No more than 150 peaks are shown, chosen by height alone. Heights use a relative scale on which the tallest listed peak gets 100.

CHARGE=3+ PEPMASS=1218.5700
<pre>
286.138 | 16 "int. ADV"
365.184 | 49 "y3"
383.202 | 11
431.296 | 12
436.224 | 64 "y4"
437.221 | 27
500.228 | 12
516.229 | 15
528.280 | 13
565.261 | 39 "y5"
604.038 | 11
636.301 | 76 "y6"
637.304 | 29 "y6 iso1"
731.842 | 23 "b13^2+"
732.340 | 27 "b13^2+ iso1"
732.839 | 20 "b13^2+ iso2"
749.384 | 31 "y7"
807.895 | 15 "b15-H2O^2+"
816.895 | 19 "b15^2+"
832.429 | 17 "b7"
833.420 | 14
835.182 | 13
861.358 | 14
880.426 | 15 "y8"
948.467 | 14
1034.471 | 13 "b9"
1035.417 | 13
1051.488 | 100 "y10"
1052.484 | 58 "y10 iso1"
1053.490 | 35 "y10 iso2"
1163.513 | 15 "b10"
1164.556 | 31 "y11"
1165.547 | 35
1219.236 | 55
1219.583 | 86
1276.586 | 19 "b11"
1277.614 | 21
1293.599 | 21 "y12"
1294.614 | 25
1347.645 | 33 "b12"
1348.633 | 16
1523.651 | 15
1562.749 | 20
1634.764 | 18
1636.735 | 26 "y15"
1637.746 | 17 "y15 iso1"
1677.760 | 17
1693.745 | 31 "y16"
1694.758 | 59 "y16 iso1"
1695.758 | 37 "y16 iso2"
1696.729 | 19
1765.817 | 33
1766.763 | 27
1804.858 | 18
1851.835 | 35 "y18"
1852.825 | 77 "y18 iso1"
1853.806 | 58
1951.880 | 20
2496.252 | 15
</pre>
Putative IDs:
1. KMSKEVEDSELADVAAVSAGNNDEIGNMIAEAMSK | 99%
Theoretical neutral mass: 3652.6906 Da; Matched intensity: 61%; Backbone bonds with an ion: 19 of 34; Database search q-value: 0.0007; Source protein: Chaperonin 60 subunit beta 1, chloroplastic (CPN60B1, P21240); Protein's organism: Arabidopsis thaliana; Residues the ladder does not order: K1-E7, D8-S9, V14-A15, A16-V17, S18-A19, N21-D23, G26-N27, M33-K35

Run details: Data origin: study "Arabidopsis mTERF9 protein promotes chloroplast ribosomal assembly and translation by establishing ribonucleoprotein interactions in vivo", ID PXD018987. The analysed material came from Arabidopsis thaliana. Proteins were digested with trypsin. For these measurements the instrument was Q Exactive.